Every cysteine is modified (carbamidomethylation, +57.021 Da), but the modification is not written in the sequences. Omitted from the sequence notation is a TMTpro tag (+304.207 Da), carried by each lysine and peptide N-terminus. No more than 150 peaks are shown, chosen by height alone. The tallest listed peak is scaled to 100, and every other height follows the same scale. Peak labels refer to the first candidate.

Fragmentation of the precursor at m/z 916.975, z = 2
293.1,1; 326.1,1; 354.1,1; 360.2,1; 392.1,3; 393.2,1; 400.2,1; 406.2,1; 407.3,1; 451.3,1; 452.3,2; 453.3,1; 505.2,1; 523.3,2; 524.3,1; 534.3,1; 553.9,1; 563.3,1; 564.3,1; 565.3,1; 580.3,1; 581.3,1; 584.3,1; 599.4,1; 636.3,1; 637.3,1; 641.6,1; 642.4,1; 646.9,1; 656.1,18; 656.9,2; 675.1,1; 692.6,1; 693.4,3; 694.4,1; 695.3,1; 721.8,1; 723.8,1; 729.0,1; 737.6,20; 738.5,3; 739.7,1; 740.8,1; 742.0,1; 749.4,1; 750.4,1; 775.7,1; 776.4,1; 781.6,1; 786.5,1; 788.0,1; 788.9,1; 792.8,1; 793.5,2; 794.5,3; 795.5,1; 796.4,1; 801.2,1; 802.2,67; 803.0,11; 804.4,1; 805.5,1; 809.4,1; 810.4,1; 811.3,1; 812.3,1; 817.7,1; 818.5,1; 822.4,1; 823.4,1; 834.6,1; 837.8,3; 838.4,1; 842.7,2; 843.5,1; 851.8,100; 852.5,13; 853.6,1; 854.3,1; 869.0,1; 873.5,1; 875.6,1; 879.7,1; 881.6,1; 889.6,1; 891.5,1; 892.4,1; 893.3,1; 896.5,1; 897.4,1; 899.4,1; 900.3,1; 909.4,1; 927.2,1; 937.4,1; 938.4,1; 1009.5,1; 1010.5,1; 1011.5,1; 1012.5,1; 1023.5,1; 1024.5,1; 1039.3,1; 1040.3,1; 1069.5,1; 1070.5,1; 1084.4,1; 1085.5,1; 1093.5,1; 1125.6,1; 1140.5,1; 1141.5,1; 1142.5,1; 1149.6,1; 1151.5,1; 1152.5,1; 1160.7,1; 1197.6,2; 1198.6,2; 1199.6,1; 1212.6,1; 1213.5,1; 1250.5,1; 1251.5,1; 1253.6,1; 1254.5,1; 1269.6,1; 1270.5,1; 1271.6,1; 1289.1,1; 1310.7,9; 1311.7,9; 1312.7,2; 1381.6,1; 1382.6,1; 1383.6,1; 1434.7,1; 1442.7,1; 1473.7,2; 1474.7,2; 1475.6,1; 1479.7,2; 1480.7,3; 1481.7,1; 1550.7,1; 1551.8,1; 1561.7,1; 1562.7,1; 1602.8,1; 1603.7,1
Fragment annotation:
| m/z | ion |
|---|---|
| 693.4 | b3+ +FQL |
| 794.5 | b4+ +T |
| 1310.7 | b8+ |
| 694.4 | b3+ M+1 |
| 795.5 | b4+ M+1 |
| 1311.7 | b8+ M+1 |
Top candidate: FQLTDCQIYEVL
Certainty: highly likely, 90%
Molecular formula: C77[13C]7H130N16[15N]2O25S; Intensity explained: 7%; Protein: Dihydropyrimidinase-related protein 2 (DPYSL2, Q16555); Protein's organism: Homo sapiens; Peptide ends: one end was not made by the enzyme

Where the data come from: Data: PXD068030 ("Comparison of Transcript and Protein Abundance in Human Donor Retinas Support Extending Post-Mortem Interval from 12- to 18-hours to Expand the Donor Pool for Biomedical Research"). The sample was taken from Homo sapiens. Digestion of the proteins employed trypsin. Tandem mass spectra were obtained on Orbitrap Eclipse by means of CID fragmentation. Fragment masses are of low resolution, good to about 0.5 m/z.